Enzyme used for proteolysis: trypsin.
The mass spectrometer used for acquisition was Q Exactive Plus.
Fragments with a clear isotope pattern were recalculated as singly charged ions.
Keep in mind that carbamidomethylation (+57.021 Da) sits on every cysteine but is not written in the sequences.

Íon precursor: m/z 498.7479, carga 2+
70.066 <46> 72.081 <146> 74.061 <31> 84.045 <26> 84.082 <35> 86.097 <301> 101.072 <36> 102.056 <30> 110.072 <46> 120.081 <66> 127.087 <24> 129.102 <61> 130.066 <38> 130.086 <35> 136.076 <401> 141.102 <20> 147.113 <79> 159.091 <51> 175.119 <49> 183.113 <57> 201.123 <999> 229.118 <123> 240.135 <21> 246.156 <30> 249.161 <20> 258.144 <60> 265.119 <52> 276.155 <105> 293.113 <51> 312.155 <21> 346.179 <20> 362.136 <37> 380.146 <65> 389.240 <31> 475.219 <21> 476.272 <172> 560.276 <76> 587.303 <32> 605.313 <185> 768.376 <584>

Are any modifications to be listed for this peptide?
No.

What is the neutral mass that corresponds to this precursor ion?
Taking the proton mass 1.00728 off the m/z and then multiplying by 2 gives 995.481 Da.

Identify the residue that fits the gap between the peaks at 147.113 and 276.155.
A residue mass of 129.043, that of glutamate (E), matches the observed gap of 129.042.

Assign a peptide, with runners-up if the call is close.
DLYESIEK - firm, 99%

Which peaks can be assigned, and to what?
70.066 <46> [?] 72.081 <146> [?] 74.061 <31> [?] 84.045 <26> [imm E-H2O] 84.082 <35> [imm K-NH3] 86.097 <301> [imm L/I] 101.072 <36> [?] 102.056 <30> [imm E] 110.072 <46> [?] 120.081 <66> [?] 127.087 <24> [?] 129.102 <61> [y1-H2O] 130.066 <38> [?] 130.086 <35> [y1-NH3] 136.076 <401> [imm Y] 141.102 <20> [?] 147.113 <79> [y1] 159.091 <51> [?] 175.119 <49> [?] 183.113 <57> [?] 201.123 <999> [a2] 229.118 <123> [b2] 240.135 <21> [?] 246.156 <30> [?] 249.161 <20> [?] 258.144 <60> [y2-H2O] 265.119 <52> [int. YE-CO] 276.155 <105> [y2] 293.113 <51> [int. YE] 312.155 <21> [?] 346.179 <20> [?] 362.136 <37> [int. YES-H2O] 380.146 <65> [int. YES] 389.240 <31> [y3] 475.219 <21> [?] 476.272 <172> [y4] 560.276 <76> [?] 587.303 <32> [y5-H2O] 605.313 <185> [y5] 768.376 <584> [y6]

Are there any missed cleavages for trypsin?
Zero.

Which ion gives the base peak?
The peak at m/z 201.123 is the ion a2, which here means the first 2 residues (DL), charge 1+, minus CO.